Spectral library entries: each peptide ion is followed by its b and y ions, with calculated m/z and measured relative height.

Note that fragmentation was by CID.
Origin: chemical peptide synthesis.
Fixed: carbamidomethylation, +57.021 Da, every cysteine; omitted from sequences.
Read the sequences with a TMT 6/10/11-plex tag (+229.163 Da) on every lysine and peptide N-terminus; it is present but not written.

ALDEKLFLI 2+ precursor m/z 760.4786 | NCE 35
1219.75	40 <y(8)>
1128.70	20 <b(6)>
1106.67	70 <y(7)>
1015.62	10 <b(5)>
991.64	280 <y(6)>
862.60	60 <y(5)>
694.93	959 <b(8)^2>
658.36	60 <b(4)>
638.39	999 <b(7)^2>
564.86	330 <b(6)^2>
529.32	370 <b(3)>
508.31	130 <b(5)^2>
414.29	50 <b(2)>
301.21	50 <b(1)>

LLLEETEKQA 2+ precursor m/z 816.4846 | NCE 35
1414.86	20 <b(8)>
1289.71	370 <y(9)>
1176.63	400 <y(8)>
1063.55	440 <y(7)>
1057.60	220 <b(7)>
934.50	310 <y(6)>
928.56	110 <b(6)>
827.51	180 <b(5)>
805.46	210 <y(5)>
771.96	999 <b(9)^2>
707.93	769 <b(8)^2>
704.41	100 <y(4)>
698.46	340 <b(4)>
588.82	10 <y(8)^2>
575.37	300 <y(3)>
569.42	290 <b(3)>
456.34	390 <b(2)>
343.25	290 <b(1)>

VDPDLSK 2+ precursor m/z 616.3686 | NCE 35
903.50	130 <y(6)>
856.46	30 <b(6)>
788.47	999 <y(5)>
769.43	20 <b(5)>
691.42	20 <y(4)>
656.35	290 <b(4)>
576.39	390 <y(3)>
463.31	50 <y(2)>
444.27	919 <b(2)>
376.28	90 <y(1)>
346.21	10 <y(4)^2>
329.24	90 <b(1)>

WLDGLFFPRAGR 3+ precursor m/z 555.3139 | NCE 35
1108.60	10 <b(7)>
963.55	20 <y(8)>
961.53	90 <b(6)>
850.47	10 <y(7)>
814.47	150 <b(5)>
745.41	70 <b(11)^2>
703.40	30 <y(6)>
701.38	100 <b(4)>
681.38	10 <b(9)^2>
644.36	569 <b(3)>
624.85	100 <y(11)^2>
568.30	30 <y(10)^2>
529.33	30 <b(2)>
510.79	999 <y(9)^2>
425.74	50 <y(7)^2>
416.25	50 <b(1)>
352.20	30 <y(6)^2>
303.18	20 <y(3)>
278.67	40 <y(5)^2>
230.14	50 <y(4)^2>
175.12	10 <y(1)>

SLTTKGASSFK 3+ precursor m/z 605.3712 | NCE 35
1438.83	17 <b(10)>
1283.77	34 <y(8)>
1117.70	52 <b(7)>
989.64	34 <b(5)>
825.47	534 <y(6)>
768.45	172 <y(5)>
749.46	775 <y(10)^2>
719.92	224 <b(10)^2>
697.41	620 <y(4)>
692.91	827 <y(9)^2>
646.38	310 <b(9)^2>
642.39	500 <y(8)^2>
632.38	224 <b(4)>
610.38	155 <y(3)>
591.87	413 <y(7)^2>
559.35	999 <b(7)^2>
531.33	241 <b(3)>
523.83	258 <b(6)^2>
523.34	586 <y(2)>
495.32	637 <b(5)^2>
430.29	241 <b(2)>
413.24	17 <y(6)^2>
384.73	17 <y(5)^2>
376.28	413 <y(1)>
317.20	258 <b(1)>
188.64	52 <y(1)^2>

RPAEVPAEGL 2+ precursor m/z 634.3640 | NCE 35
1136.63	30 <b(9)>
1079.60	60 <b(8)>
950.56	120 <b(7)>
882.46	50 <y(9)>
782.47	420 <b(5)>
683.40	240 <b(4)>
585.32	70 <y(6)>
568.82	360 <b(9)^2>
554.36	20 <b(3)>
540.31	999 <b(8)^2>
486.26	310 <y(5)>
475.78	210 <b(7)^2>
440.27	120 <b(6)^2>
391.74	70 <b(5)^2>
389.20	10 <y(4)>
386.27	90 <b(1)>
318.17	20 <y(3)>

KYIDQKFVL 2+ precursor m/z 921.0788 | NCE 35
1254.73	130 <y(8)>
1106.66	50 <b(5)>
1091.67	50 <y(7)>
978.60	999 <b(4)>
863.58	659 <b(3)>
855.53	829 <b(8)^2>
806.00	509 <b(7)^2>
750.49	80 <b(2)>
735.50	50 <y(4)>
732.46	390 <b(6)^2>
587.43	120 <b(1)>
489.80	30 <b(4)^2>

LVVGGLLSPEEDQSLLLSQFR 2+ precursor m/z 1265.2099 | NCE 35
1993.14	70 <b(17)>
1989.03	360 <y(18)>
1932.01	120 <y(17)>
1880.06	80 <b(16)>
1874.99	70 <y(16)>
1766.97	60 <b(15)>
1761.90	320 <y(15)>
1653.89	40 <b(14)>
1648.82	699 <y(14)>
1566.86	50 <b(13)>
1561.79	999 <y(13)>
1464.73	40 <y(12)>
1438.80	400 <b(12)>
1335.69	140 <y(11)>
1323.77	80 <b(11)>
1206.65	150 <y(10)>
1194.73	80 <b(10)>
1094.09	80 <y(20)^2>
1091.62	719 <y(9)>
968.63	709 <b(8)>
963.56	100 <y(8)>
881.60	719 <b(7)>
876.53	60 <y(7)>
781.40	10 <y(13)^2>
768.52	699 <b(6)>
763.45	120 <y(6)>
668.35	10 <y(11)^2>
655.43	450 <b(5)>
650.36	110 <y(5)>
598.41	200 <b(4)>
541.39	330 <b(3)>
537.28	130 <y(4)>
450.25	20 <y(3)>
442.32	340 <b(2)>

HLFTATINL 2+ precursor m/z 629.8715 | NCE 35
1013.60	180 <b(7)>
900.51	80 <b(6)>
799.47	80 <b(5)>
728.43	30 <b(4)>
564.32	999 <b(8)^2>
531.31	10 <y(5)>
507.30	80 <b(7)^2>
480.31	40 <b(2)>
460.28	20 <y(4)>
450.76	130 <b(6)^2>
400.24	20 <b(5)^2>
367.23	10 <b(1)>
359.23	20 <y(3)>
246.14	80 <y(2)>